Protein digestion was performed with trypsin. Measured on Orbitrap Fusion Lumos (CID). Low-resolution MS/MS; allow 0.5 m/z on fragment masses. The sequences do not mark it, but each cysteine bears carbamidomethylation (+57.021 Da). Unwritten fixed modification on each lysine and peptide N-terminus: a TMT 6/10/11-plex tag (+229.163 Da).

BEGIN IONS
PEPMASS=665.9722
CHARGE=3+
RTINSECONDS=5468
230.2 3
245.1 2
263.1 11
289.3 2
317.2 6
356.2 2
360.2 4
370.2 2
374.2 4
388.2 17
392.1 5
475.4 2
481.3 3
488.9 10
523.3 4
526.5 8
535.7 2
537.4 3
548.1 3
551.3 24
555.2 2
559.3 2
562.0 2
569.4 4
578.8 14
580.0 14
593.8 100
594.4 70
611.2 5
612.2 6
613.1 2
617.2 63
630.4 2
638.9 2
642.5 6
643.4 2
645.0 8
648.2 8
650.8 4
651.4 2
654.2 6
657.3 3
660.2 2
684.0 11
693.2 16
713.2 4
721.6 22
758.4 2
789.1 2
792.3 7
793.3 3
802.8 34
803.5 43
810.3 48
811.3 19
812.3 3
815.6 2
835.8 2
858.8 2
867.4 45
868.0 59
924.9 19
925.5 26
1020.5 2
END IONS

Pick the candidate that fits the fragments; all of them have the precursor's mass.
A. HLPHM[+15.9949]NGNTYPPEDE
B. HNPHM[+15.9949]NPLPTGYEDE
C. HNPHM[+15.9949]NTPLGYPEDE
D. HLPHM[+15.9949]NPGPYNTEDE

The peptide is HNPHM[+15.9949]NPLPTGYEDE (B). b and y ions that find a matching peak: 9 for A, 20 for B, 11 for C and 8 for D.

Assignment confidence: secure
Identified fragments: 593.8 is b8^2+; 617.2 is b14^3+; 810.3 is y7; 867.4 is b13^2+; 802.8 is b12^2+; 721.6 is b11^2+; 924.9 is b14^2+; 811.3 is y7 iso1; 693.2 is b10^2+; 578.8 is b13^3+; 684.0 is b10-H2O^2+; 263.1 is y2; 488.9 is b6^2+; 642.5 is b9^2+; 612.2 is y5; 392.1 is y3; 374.2 is y3-H2O; 713.2 is y6; 481.3 is b2; 613.1 is y5 iso1; 245.1 is y2-H2O; 555.2 is y4; 815.6 is y14^2+; 1020.5 is y9